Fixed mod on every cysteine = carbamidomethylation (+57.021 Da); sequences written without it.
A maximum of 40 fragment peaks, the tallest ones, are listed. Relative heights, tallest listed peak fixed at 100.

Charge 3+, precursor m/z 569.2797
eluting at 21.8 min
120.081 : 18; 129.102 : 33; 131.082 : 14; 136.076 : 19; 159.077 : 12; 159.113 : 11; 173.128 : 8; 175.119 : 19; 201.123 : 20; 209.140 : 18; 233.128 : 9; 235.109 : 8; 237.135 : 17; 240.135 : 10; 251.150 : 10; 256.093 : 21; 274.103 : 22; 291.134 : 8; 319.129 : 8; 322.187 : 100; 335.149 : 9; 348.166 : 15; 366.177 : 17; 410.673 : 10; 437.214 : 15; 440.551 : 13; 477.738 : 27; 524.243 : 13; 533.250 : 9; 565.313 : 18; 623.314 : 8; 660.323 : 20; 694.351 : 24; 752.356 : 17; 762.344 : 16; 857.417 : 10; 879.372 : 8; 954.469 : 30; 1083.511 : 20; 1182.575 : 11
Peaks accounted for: y1 (175.119), y2 (322.187), y3 (437.214), y4 (565.313), y5 (694.351), y6 (857.417), y7 (954.469), y7 2+ (477.738), y8 (1083.511), y9 (1182.575), y10 2+ (660.323), b2 (159.077), b3 (274.103), b5 (524.243), b6 (623.314), b7 (752.356), y8-H2O 2+ (533.250), b3-H2O (256.093), a2 (131.082), internal-HV-CO (209.140), internal-HV (237.135), internal-IH (251.150), internal-DIH (366.177), imm. F (120.081), imm. Y (136.076)
Sequence: ASDIHVEPYEKDFR
P(correct): 99%
Mods: none
Calculated mass: 1704.8107 Da
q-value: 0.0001
From protein: Type IV pilus assembly ATPase PilB (pilB, Q1D098)
Order not fixed by the main ion series: A1-S2

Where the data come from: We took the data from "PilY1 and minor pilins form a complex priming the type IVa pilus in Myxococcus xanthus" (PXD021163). Sample: Myxococcus xanthus DK 1622. Recorded for this sample: strain: DK1622 derivative. Proteins were proteolysed with trypsin. Spectrometer: Q Exactive.